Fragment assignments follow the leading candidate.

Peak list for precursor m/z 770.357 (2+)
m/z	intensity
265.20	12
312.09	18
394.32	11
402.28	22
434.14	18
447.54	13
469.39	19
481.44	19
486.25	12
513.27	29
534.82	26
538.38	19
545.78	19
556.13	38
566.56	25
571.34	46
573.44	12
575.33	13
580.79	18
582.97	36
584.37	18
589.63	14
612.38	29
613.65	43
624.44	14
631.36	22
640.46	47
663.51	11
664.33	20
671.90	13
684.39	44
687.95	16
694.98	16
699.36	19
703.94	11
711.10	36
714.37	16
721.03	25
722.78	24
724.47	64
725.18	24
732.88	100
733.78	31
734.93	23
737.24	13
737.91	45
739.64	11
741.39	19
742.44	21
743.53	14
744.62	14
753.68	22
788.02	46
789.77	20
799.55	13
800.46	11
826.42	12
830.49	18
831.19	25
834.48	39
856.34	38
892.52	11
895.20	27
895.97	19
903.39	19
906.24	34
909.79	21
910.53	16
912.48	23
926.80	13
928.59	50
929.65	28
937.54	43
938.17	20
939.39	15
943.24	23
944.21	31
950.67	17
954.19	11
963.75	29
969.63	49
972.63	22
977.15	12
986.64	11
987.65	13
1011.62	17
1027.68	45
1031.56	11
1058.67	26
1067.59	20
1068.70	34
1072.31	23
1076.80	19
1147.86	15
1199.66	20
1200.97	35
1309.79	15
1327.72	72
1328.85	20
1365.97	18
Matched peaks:
571.34,y5
684.39,y6 +L
799.55,y7 +D
928.59,y8 +E
1027.68,y9 +V
582.97,y10++ +H
640.46,y11++ +D
513.27,b4
612.38,b5 +V
741.39,b6 +E
856.34,b7 +D
969.63,b8 +L
1199.66,b10 +TE
1327.72,b11 +Q
732.88,b12++ +H
1309.79,b11-H2O
584.37,a5
929.65,y8 M+1
1328.85,b11 M+1
Best candidate: LFDHVEDLTEQHG [99%]
Mods: none
Elemental formula: C67H98N18O24
Theoretical neutral mass: 1538.7001 Da
Bonds covered: 10 of 12
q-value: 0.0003
Taxon: Haloferax volcanii

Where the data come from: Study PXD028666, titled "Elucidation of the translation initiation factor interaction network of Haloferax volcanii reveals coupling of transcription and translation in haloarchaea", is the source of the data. Organism: Haloferax volcanii. Sample conditions: material: cytoplasmic extract, nickel affinity eluate; extract: His6-tag co-affinity isolation, tryptic digest. The sample was digested using trypsin. Spectra were recorded on LTQ Orbitrap Velos using CID fragmentation. Low-resolution MS/MS; allow 0.5 m/z on fragment masses.